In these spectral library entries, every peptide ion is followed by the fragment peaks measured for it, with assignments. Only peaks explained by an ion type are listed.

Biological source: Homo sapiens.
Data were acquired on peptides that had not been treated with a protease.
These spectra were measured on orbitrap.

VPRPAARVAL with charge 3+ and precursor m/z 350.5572
	132.10:48 (y(1))
	203.14:20 (y(2))
	254.16:126 (internal PR)
	366.22:11 (b(7)-NH3++)
	418.76:14 (y(8)-NH3++)
	529.35:15 (y(5))
	600.38:18 (y(6))
	649.39:64 (internal PRPAAR)
	697.44:430 (y(7))
	720.47:21 (a(7))
	731.43:43 (b(7)-NH3)
	748.46:31 (b(7))
	836.51:34 (y(8)-NH3)
	853.54:38 (y(8))
	933.56:41 (y(9)-NH3)
	950.59:999 (y(9))
Estimated probability: 0.95
Also possible: PRPAARVALV (0.05)

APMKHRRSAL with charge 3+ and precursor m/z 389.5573
	132.10:13 (y(1))
	141.10:50 (a(2))
	169.10:19 (b(2))
	201.11:52 (internal PM-CO)
	229.10:13 (internal PM)
	260.14:12 (internal MK)
	482.77:12 (b(8)++)
	490.78:10 (y(8)-H2O++)
	491.28:89 (y(8)-NH3++)
	539.31:17 (y(9)-H2O++)
	585.35:16 (y(5)-NH3)
	722.41:127 (y(6)-NH3)
	739.44:57 (y(6))
	850.50:108 (y(7)-NH3)
	867.53:243 (y(7))
	981.54:32 (y(8)-NH3)
	998.57:999 (y(8))
	1078.60:160 (y(9)-NH3)
	1095.62:995 (y(9))
Estimated probability: 0.99

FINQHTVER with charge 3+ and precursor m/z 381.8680
	120.08:999 (imm F)
	157.11:18 (y(1)-H2O)
	158.09:34 (y(1)-NH3)
	175.12:226 (y(1))
	183.11:36 (internal TV-H2O)
	201.12:22 (internal TV)
	221.10:19 (internal HT-H2O)
	233.17:120 (a(2))
	239.11:19 (internal HT)
	243.11:20 (internal NQ)
	287.14:21 (y(2)-NH3)
	304.16:42 (y(2))
	376.20:30 (precursor-NH3+++)
	403.23:57 (y(3))
	433.22:21 (y(7)-H2O++)
	486.27:22 (y(4)-H2O)
	504.28:259 (y(4))
	623.33:127 (y(5)-H2O)
	624.31:17 (y(5)-NH3)
	641.34:346 (y(5))
	752.37:65 (y(6)-NH3)
	769.40:35 (y(6))
	866.42:54 (y(7)-NH3)
	883.44:113 (y(7))
Estimated probability: 0.99

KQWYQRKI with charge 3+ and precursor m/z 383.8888
	132.10:70 (y(1))
	136.08:999 (imm Y)
	159.09:215 (imm W)
	240.13:102 (b(2)-NH3)
	260.20:43 (y(2))
	413.26:70 (internal QRK)
	416.30:135 (y(3))
	445.74:71 (b(6)++)
	527.33:139 (y(4)-NH3)
	544.36:291 (y(4))
	576.33:61 (internal YQRK)
	690.40:83 (y(5)-NH3)
	707.42:429 (y(5))
	873.44:57 (b(6)-NH3)
	893.50:101 (y(6))
	1001.53:133 (b(7)-NH3)
Estimated probability: 0.99